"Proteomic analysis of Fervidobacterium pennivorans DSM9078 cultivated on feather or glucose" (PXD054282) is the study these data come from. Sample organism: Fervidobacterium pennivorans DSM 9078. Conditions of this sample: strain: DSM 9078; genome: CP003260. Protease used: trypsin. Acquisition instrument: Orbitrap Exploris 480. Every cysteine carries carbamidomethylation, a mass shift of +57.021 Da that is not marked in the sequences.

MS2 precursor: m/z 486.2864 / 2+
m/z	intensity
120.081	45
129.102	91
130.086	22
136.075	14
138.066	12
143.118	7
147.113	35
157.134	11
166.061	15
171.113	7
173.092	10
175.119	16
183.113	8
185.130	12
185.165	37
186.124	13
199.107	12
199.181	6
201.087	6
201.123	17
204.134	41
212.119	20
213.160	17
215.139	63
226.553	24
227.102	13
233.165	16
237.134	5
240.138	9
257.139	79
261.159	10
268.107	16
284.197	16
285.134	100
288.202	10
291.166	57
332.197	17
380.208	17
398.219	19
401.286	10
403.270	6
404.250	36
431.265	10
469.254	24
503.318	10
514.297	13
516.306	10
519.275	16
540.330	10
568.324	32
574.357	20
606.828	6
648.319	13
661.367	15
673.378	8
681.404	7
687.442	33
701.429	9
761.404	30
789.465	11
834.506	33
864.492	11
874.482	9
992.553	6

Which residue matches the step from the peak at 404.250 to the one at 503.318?
Measured gap 99.068 versus residue mass 99.068: a match to valine (V).

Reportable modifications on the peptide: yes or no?
None.

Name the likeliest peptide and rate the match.
#1 HFIAVLSGK, probability 99%

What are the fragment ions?
120.081 -> immonium F | 129.102 -> y1-H2O | 130.086 -> y1-NH3 | 143.118 -> int AV-CO | 147.113 -> y1 | 157.134 -> int IA-CO | 171.113 -> int AV | 183.113 -> int LS-H2O | 185.130 -> int IA | 185.165 -> int VL-CO | 186.124 -> y2-H2O | 201.123 -> int LS | 204.134 -> y2 | 213.160 -> int VL | 233.165 -> int FI-CO | 257.139 -> a2 | 261.159 -> int FI | 284.197 -> int IAV | 285.134 -> b2 | 291.166 -> y3 | 332.197 -> int FIA | 380.208 -> b3-H2O | 398.219 -> b3 | 404.250 -> y4 | 431.265 -> int FIAV | 469.254 -> b4 | 503.318 -> y5 | 540.330 -> a5 | 568.324 -> b5 | 574.357 -> y6 | 681.404 -> b6 | 687.442 -> y7 | 834.506 -> y8

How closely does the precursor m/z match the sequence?
The calculated m/z is 486.2873, so the error is -1.8 ppm.

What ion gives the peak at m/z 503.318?
Identity of m/z 503.318: y5 - the last 5 residues (VLSGK), charge 1+.

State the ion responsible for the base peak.
The ion observed at m/z 285.134 is b2. It represents the first 2 residues (HF), charge 1+.